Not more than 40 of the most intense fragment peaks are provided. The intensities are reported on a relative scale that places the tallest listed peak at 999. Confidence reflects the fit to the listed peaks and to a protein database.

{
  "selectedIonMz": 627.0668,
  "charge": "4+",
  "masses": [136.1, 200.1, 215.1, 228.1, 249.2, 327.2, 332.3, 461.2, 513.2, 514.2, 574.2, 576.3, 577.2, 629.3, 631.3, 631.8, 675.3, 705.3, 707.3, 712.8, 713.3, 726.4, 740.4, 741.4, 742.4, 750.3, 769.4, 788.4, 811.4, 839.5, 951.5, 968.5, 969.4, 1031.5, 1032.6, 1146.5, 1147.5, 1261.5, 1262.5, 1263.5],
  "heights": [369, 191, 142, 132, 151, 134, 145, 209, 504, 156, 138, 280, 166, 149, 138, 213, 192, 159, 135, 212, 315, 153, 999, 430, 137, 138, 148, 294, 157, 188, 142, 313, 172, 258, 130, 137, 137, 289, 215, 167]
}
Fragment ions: {"332.3": "y3", "461.2": "y4", "576.3": "y5", "675.3": "y6", "788.4": "y7", "1031.5": "y10", "1146.5": "y11", "574.2": "y11^2", "1261.5": "y12", "631.8": "y12^2", "713.3": "y13^2", "769.4": "y14^2", "513.2": "b4", "740.4": "b6", "839.5": "b7", "968.5": "b8", "951.5": "b8-NH3", "811.4": "a7", "136.1": "immonium Y", "514.2": "b4 13C", "741.4": "b6 13C", "969.4": "b8 13C", "1032.6": "y10 13C", "1262.5": "y12 13C"}
Candidate sequences: {"LRQDLNVEIYDDGGELVDEGKK": "secure"}
PTMs: none
Elemental formula: C107H173N29O40
Mass error: -0.5 ppm
Bonds covered: 13 of 21
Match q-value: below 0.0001
Protein's organism: Trichodesmium erythraeum
Precursor neutral mass: 2504.238 Da

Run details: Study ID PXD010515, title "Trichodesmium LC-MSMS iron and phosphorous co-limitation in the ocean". The material is from Trichodesmium erythraeum IMS101. The sample: strain: IMS101. The protease used was trypsin. Data were collected on Orbitrap Fusion. Fragment tolerance: 0.5 m/z.